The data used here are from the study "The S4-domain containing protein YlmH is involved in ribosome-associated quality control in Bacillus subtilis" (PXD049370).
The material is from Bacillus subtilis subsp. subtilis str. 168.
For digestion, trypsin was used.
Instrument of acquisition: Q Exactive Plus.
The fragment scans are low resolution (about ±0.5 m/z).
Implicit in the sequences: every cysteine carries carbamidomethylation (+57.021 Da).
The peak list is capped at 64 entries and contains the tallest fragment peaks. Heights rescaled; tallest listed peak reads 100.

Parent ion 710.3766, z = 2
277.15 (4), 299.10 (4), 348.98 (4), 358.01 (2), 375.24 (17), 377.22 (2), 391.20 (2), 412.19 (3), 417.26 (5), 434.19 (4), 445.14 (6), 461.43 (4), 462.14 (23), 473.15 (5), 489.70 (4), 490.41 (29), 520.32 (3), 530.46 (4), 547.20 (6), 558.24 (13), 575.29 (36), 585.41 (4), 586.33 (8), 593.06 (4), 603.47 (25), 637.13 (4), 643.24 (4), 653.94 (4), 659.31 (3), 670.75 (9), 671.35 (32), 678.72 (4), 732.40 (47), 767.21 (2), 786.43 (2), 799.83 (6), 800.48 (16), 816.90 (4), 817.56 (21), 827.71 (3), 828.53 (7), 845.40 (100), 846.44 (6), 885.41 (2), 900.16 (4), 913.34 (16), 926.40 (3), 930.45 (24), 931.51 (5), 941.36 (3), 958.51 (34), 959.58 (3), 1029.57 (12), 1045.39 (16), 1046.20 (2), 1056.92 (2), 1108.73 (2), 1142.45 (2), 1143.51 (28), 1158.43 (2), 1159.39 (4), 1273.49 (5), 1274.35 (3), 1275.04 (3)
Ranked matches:
* IYNAILELDNNK, probability 0.99
Monoisotopic mass: 1418.7405 Da | Explained intensity: 85% | Taxon: Bacillus subtilis | Neutral mass: 1418.739 Da | Order taken from the database: none
Fragment assignments:
- 277.15: b2
- 375.24: y3
- 391.20: b3
- 434.19: a4
- 445.14: b4-NH3
- 462.14: b4
- 473.15: y4-NH3
- 490.41: y4
- 547.20: a5
- 558.24: b5-NH3
- 575.29: b5
- 585.41: y5-H2O
- 586.33: y5-NH3
- 603.47: y5
- 653.94: y11(2+)
- 671.35: b6-NH3
- 732.40: y6
- 800.48: b7-NH3
- 817.56: b7
- 828.53: y7-NH3
- 845.40: y7
- 846.44: y7 M+1
- 913.34: b8-NH3
- 930.45: b8
- 931.51: b8 M+1
- 958.51: y8
- 959.58: y8 M+1
- 1029.57: y9
- 1045.39: b9
- 1046.20: b9 M+1
- 1143.51: y10
- 1159.39: b10
- 1273.49: b11
- 1274.35: b11 M+1